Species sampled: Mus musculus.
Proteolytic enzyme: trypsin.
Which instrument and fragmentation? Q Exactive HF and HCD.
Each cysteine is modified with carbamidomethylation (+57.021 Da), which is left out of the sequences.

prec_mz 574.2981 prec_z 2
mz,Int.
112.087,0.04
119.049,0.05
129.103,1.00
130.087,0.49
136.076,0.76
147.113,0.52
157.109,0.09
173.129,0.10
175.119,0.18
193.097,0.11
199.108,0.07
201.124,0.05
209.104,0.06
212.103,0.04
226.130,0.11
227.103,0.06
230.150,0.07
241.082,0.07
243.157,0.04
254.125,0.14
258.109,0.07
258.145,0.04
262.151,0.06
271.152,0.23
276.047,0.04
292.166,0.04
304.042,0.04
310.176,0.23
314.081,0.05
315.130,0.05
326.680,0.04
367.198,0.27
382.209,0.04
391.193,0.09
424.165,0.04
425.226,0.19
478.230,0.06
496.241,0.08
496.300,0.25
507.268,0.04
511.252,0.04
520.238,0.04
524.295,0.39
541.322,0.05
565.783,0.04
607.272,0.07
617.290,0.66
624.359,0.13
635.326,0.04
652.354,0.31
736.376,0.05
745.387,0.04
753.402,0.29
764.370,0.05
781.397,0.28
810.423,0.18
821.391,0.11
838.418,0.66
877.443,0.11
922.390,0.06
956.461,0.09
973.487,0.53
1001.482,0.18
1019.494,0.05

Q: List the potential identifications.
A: RNPGVQEGYK (prob. 0.99)

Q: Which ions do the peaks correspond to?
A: {"imm R-NH3": 112.087, "y1-H2O": 129.103, "y1-NH3": 130.087, "imm Y": 136.076, "y1": 147.113, "int(NP)": 212.103, "a2": 243.157, "b2-NH3": 254.125, "int(QE)": 258.109, "b2": 271.152, "y2-H2O": 292.166, "y2": 310.176, "int(QEG)": 315.130, "b6++": 326.680, "y3": 367.198, "int(PGVQ)": 382.209, "b4": 425.226, "y4-H2O": 478.230, "y4": 496.241, "a5": 496.300, "b5-NH3": 507.268, "int(PGVQE)": 511.252, "b5": 524.295, "precursor-NH3++": 565.783, "y5-NH3": 607.272, "a6": 624.359, "b6-NH3": 635.326, "b6": 652.354, "a7": 753.402, "b7-NH3": 764.370, "b7": 781.397, "a8": 810.423, "b8-NH3": 821.391, "b8": 838.418, "y8": 877.443, "a9": 973.487, "b9": 1001.482}

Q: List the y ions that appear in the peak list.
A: y1, y2, y3, y4 and y8.

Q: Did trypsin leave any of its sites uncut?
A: Number missed: 1, directly after R1.